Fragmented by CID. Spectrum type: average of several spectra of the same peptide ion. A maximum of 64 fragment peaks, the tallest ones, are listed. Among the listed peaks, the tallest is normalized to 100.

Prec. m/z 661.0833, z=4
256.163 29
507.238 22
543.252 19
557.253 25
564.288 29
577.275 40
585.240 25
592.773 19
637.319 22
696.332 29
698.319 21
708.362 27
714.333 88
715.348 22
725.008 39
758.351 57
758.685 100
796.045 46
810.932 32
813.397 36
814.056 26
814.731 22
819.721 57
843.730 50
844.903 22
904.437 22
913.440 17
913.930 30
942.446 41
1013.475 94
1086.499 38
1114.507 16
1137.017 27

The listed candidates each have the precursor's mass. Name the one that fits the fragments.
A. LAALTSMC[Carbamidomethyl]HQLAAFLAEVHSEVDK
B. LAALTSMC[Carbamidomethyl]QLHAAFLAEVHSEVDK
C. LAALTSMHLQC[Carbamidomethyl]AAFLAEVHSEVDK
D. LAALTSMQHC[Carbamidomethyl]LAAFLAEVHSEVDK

Select D (LAALTSMQHC[Carbamidomethyl]LAAFLAEVHSEVDK).

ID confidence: 0.99
Ion assignments: y5 (577.275); y6 (714.333); y7 (813.397); y8 (942.446); y9 (1013.475); y9²⁺ (507.238); y11²⁺ (637.319); y13²⁺ (708.362); y15²⁺ (844.903); y16²⁺ (913.440); y19²⁺ (1086.499); y20²⁺ (1137.017); y21³⁺ (796.045); y22³⁺ (819.721); b3 (256.163); b10²⁺ (557.253); b14²⁺ (758.351); y6-H2O (696.332); y16-H2O²⁺ (904.437); y6 M+1 (715.348); y16²⁺ M+1 (913.930)